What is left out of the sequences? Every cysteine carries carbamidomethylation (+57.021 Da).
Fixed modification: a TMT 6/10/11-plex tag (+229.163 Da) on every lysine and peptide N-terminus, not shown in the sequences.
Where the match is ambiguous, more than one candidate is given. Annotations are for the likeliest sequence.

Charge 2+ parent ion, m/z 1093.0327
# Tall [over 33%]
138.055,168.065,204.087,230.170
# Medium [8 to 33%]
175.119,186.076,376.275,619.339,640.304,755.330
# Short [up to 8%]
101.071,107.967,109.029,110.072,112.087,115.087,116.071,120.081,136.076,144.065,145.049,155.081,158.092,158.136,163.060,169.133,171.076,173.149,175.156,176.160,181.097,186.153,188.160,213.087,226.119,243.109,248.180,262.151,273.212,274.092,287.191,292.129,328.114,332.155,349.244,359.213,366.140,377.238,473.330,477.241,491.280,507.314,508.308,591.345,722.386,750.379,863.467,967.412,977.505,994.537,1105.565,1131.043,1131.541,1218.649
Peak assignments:
175.12 → y1
262.15 → y2
477.24 → y4
640.30 → y5
755.33 → y6
967.41 → y8
377.24 → b1
491.28 → b2
619.34 → b3
750.38 → b4
863.47 → b5
977.51 → b6
1105.57 → b7
1218.65 → b8
158.09 → y1-NH3
332.16 → y3-NH3
349.24 → a1
591.35 → a3
722.39 → a4
328.11 → int(PN(+0.98)D)
101.07 → immonium Q
112.09 → immonium R-NH3
120.08 → immonium F
136.08 → immonium Y
230.17 → whole tag
Proposed peptide: FNQMLNQIPN(+0.98)DYQSSR, 98%
Molecular formula: C91[13C]4H146N25[15N]O31S; Calculated mass: 2184.0473 Da; Backbone bonds with an ion: 13 of 15; Protein match: Collagen alpha-1(XII) chain (COL12A1, Q99715); Species: Homo sapiens; Measured neutral mass: 2184.051 Da; Order not fixed by the main ion series: P9-N10, Q13-S14

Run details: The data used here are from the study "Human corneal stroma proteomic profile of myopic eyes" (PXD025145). The biological material was derived from Homo sapiens. Sample conditions: run type: fraction series; material: corneal stroma tissue (surgical lenticule); clinical group: myopia; tmt channels: low myopia (3 pools) and high myopia (3 pools); fraction: fraction 8. Digestion: trypsin. Fragmentation by HCD; spectra measured on Q Exactive.